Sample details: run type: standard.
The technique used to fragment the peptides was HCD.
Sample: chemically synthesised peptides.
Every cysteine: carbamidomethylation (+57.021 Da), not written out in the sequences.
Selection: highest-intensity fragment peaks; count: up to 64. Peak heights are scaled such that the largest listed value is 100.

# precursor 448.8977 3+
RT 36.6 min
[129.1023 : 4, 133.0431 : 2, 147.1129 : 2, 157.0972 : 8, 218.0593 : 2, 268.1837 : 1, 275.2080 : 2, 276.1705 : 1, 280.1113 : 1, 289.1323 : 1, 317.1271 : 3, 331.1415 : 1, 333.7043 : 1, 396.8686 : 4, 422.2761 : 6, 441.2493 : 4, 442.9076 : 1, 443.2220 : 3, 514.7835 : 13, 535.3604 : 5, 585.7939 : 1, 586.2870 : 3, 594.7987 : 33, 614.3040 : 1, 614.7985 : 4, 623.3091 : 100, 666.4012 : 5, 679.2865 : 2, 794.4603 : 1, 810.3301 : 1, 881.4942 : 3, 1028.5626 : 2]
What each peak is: 147.1129 y1 +K, 275.2080 y2 +K, 422.2761 y3 +F, 535.3604 y4 +I, 268.1837 y4++, 666.4012 y5 +M, 333.7043 y5++, 794.4603 y6 +Q, 881.4942 y7 +S, 441.2493 y7++, 1028.5626 y8 +F, 514.7835 y8++, 594.7987 y9++ +C, 396.8686 y9+++, 623.3091 y10++ +G, 157.0972 b2 +VG, 317.1271 b3 +C, 679.2865 b6 +FSQ, 810.3301 b7 +M, 585.7939 y9-H2O++, 586.2870 y9-NH3++, 614.3040 y10-H2O++, 614.7985 y10-NH3++, 129.1023 a2, 289.1323 a3, 443.2220 p-NH3+++, 218.0593 int. GC, 276.1705 int. FK, 133.0431 imm. C(cam)
Top candidate: VGCFSQMIFKK, probability 99%
PTMs: only the fixed ones | Molecular formula: C61H97N15O15S2 | Theoretical neutral mass: 1343.6730 Da | Mass error: -1.3 ppm | Bond coverage: 10 of 10 | Precursor neutral mass: 1343.671 Da | Residues the ladder does not order: none